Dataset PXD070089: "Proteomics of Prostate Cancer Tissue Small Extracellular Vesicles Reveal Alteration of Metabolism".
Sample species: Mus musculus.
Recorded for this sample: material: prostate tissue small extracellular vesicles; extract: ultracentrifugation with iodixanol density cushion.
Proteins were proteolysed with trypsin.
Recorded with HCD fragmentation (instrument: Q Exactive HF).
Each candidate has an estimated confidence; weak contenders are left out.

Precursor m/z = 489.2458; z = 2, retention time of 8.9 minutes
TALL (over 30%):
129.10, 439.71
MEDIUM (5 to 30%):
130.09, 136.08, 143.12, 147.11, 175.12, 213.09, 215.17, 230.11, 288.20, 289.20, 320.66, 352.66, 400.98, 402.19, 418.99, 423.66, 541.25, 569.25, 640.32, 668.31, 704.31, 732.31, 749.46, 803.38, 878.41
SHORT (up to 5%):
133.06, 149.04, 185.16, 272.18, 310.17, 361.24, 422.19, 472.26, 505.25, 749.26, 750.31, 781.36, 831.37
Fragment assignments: 129.10 y1-H2O+, 130.09 y1-NH3+, 136.08 imm Y, 147.11 y1+, 310.17 y2+, 439.71 y6++, 505.25 b4+, 569.25 int PH[+57.0215]NY, 640.32 a5+, 668.31 b5+, 732.31 int PH[+57.0215]NYY, 781.36 y5+, 803.38 a6+, 831.37 b6+, 878.41 y6+
Match: VPH[+57.0215]NYYK (75%)
Observed mass: 976.477 Da